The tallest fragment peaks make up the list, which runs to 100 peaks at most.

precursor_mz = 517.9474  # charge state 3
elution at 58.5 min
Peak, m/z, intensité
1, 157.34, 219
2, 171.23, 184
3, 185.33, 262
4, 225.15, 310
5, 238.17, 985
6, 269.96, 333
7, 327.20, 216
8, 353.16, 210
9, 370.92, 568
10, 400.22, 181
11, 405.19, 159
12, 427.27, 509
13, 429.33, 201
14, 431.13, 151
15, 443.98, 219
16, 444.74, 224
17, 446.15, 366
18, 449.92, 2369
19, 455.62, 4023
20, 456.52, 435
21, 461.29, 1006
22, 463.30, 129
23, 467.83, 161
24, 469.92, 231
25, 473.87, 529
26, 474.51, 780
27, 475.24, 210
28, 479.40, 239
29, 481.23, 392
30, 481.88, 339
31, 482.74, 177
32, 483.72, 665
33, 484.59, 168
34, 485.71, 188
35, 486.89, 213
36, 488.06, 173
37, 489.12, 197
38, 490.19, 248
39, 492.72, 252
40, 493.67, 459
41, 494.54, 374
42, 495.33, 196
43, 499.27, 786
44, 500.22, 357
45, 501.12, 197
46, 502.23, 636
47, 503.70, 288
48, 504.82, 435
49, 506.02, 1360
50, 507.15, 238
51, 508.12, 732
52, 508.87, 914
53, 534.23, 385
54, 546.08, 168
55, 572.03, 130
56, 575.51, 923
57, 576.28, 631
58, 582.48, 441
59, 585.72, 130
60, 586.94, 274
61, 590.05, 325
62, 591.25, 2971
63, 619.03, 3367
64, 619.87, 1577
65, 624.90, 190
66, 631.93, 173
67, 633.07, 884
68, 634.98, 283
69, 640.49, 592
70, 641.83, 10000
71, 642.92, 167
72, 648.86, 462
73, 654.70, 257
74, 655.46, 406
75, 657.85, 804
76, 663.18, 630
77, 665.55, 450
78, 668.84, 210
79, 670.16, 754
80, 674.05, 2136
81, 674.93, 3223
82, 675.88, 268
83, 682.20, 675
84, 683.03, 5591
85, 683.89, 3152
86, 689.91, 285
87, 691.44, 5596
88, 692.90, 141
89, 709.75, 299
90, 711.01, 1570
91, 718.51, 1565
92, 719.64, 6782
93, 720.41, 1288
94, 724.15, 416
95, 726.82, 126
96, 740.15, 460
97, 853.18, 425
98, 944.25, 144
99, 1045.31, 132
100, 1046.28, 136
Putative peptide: LGVTNTIISHYDGR[+6.0201]
Estimated probability: 99%
Modified residues: a heavy SILAC label on R14; Elemental formula: C61[13C]6H108N20O22; Calculated mass: 1550.8148 Da; Share of listed intensity explained: 37%; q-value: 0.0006; Protein match: 28S rRNA (cytosine-C(5))-methyltransferase (Nop2, Q922K7); Protein positions: 417-430
Marked peaks: 238.17: y2, 427.27: y7²⁺, 461.29: y12³⁺, 483.72: y8²⁺, 534.23: y9²⁺, 591.25: y10²⁺ or b11-H2O²⁺, 633.07: y11-H2O²⁺, 641.83: y11²⁺, 657.85: b12²⁺, 691.44: y12²⁺, 711.01: y13-H2O²⁺, 719.64: y13²⁺

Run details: The material is from Mus musculus. Sample details: strain: TtT/GF; material: cultured cells; silac mix: vehicle (light) and SB431542 TGFβ receptor I inhibitor (heavy); fraction: fraction 16. Protein cleavage by trypsin. Instrument = LTQ Orbitrap. Fragment masses are of low resolution, good to about 0.5 m/z.